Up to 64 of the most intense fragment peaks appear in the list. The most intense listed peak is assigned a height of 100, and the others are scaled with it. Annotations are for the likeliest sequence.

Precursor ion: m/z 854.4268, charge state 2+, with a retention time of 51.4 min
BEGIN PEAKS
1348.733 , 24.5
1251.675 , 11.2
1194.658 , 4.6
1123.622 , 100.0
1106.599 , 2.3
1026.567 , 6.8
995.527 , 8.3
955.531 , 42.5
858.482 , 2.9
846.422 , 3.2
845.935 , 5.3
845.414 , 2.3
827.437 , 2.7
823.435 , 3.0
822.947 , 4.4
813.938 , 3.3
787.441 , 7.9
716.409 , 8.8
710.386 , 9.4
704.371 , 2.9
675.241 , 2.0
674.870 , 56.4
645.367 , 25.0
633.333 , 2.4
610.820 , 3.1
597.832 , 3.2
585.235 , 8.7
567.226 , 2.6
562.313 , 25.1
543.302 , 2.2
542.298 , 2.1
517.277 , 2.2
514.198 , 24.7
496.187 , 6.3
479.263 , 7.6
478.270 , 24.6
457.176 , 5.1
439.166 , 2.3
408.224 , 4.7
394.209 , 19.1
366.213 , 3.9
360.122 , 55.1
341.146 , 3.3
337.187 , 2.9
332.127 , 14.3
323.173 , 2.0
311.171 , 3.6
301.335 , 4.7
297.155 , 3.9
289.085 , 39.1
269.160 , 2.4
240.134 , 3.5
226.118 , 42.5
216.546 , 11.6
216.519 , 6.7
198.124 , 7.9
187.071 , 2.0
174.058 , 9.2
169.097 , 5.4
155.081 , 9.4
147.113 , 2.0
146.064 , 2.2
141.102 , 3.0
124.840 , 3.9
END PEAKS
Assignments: 141.10: int. AP-CO | 146.06: a1 | 147.11: y1 | 155.08: int. PG | 169.10: int. AP | 174.06: b1 | 187.07: int. DA | 226.12: int. APG | 240.13: int. APA | 289.09: b2 | 297.16: int. APGA | 311.17: int. APAA | 323.17: int. PGAP | 332.13: a3 | 337.19: int. APAP | 341.15: int. DAPG | 360.12: b3 | 394.21: int. PGAPA | 408.22: int. PAPAA | 439.17: b4-H2O | 457.18: b4 | 478.27: y10^2 | 479.26: int. PAPAAA | 496.19: b5-H2O | 514.20: b5 | 562.31: y12^2 | 567.23: b6-H2O | 585.24: b6 | 597.83: y13^2 | 645.37: y6 | 674.87: y15^2 | 710.39: y16^2 | 716.41: y7 | 787.44: y8 | 858.48: y9 | 955.53: y10 | 1026.57: y11 | 1106.60: y12-NH3 | 1123.62: y12 | 1194.66: y13 | 1251.68: y14 | 1348.73: y15
Sequence: (+42.01)-MDAPGAPAPAAAPSSARK - 99%
PTMs: acetylation on the N-terminus; Error: -1.1 ppm; Backbone bonds with an ion: 13 of 17; Organism: Mus musculus; Measured neutral mass: 1706.839 Da; Order taken from the database: P13-R17

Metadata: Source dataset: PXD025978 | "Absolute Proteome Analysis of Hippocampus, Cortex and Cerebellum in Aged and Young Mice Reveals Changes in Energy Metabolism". The sample derives from Mus musculus. Sample conditions: strain: C57BL/10J; extract: SDS lysate, MED FASP LysC and trypsin digest. The digesting enzyme was trypsin. Recorded with HCD fragmentation (instrument: Q Exactive HF).